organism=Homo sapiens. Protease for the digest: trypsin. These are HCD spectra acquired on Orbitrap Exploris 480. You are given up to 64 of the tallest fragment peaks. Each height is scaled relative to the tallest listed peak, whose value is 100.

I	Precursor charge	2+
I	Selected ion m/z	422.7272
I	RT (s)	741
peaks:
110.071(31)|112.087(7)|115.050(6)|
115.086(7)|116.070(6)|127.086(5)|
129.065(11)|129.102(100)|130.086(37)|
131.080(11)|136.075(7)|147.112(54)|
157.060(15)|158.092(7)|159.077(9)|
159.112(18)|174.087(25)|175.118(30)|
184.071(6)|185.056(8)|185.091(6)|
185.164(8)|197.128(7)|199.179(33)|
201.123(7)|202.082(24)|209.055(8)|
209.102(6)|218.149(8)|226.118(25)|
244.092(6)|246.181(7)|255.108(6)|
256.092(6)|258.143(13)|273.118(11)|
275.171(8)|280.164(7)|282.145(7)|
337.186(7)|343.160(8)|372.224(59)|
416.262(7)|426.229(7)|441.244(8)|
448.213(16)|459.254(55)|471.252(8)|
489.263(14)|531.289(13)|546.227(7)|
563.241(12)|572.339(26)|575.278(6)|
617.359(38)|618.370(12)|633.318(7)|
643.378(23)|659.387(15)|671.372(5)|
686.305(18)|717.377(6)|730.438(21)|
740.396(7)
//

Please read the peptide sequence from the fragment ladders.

Neutral mass 843.440 Da (precursor m/z 422.7272, 2+).

y series, read from the C-terminus, beginning at water plus a proton (19.018):
y1 147.112: +128.094 = K
y2 275.171: +128.059 = Q
y3 372.224: +97.053 = P
y4 459.254: +87.030 = S
y5 572.339: +113.085 = L/I
y6 643.378: +71.039 = A
Remaining mass between the last y ion and MH+: 201.07 = a gap that could be N + S

We read the b series from the N-terminus, starting from a proton (1.007):
b2 202.082: +201.075 = a gap that could be N + S
b3 273.118: +71.036 = A

Sequence with mass gaps: <gap 201.075>ALSPQK. Read L as L or I.

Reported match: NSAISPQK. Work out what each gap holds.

NS weighs 201.075, for the gap of 201.075.
Its calculated mass is 843.445 Da, and the precursor gives 843.440.

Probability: 0.99
Peak assignments:
y1-H2O: 129.102
y3: 372.224
y4: 459.254
y1: 147.112
y1-NH3: 130.086
y5: 572.339
a2: 174.087
b2: 202.082
y6: 643.378
y2-NH3: 258.143
b3: 273.118
b2-NH3: 185.056
y4-H2O: 441.244
y2: 275.171
b3-NH3: 256.092
b3-H2O: 255.108
b2-H2O: 184.071